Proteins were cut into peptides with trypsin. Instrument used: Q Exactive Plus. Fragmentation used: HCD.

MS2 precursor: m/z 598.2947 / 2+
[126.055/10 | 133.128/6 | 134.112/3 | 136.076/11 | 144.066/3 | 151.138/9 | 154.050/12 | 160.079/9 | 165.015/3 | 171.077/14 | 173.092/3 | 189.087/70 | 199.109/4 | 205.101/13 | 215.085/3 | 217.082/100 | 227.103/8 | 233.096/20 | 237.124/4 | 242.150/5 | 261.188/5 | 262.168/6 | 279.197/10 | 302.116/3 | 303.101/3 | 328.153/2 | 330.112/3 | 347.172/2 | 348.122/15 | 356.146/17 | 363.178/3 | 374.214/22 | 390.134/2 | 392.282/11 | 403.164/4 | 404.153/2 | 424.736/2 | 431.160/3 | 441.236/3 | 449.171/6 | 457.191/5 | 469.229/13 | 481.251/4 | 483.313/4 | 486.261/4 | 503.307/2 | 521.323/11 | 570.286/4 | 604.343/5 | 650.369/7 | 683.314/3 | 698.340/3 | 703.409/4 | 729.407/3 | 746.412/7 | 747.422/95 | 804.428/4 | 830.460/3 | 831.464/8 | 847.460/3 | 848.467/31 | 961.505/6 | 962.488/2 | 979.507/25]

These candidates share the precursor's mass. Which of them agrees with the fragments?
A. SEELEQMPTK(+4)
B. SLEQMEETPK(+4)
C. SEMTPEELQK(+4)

SEMTPEELQK(+4), choice C. Ion types: b and y; matched: 3 for A, 1 for B and 13 for C.

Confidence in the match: 0.99
Peak identities:
m/z 217.082: b2
m/z 747.422: y6
m/z 189.087: a2
m/z 848.467: y7
m/z 979.507: y8
m/z 374.214: y6²⁺
m/z 233.096: internal-MT
m/z 356.146: internal-PEE
m/z 348.122: b3
m/z 205.101: internal-MT-CO
m/z 469.229: internal-PEEL
m/z 521.323: y4
m/z 392.282: y3
m/z 279.197: y2
m/z 151.138: y1
m/z 227.103: internal-PE
m/z 650.369: y5
m/z 262.168: y2-NH3
m/z 133.128: y1-H2O
m/z 449.171: b4
m/z 961.505: y8-H2O
m/z 457.191: internal-TPEE
m/z 242.150: internal-LQ
m/z 261.188: y2-H2O
m/z 481.251: y8-H2O²⁺
m/z 199.109: internal-TP
m/z 431.160: b4-H2O
m/z 134.112: y1-NH3
m/z 215.085: internal-MT-H2O
m/z 729.407: y6-H2O
m/z 830.460: y7-H2O
m/z 330.112: b3-H2O
m/z 328.153: internal-TPE
m/z 424.736: y7²⁺
m/z 962.488: y8-NH3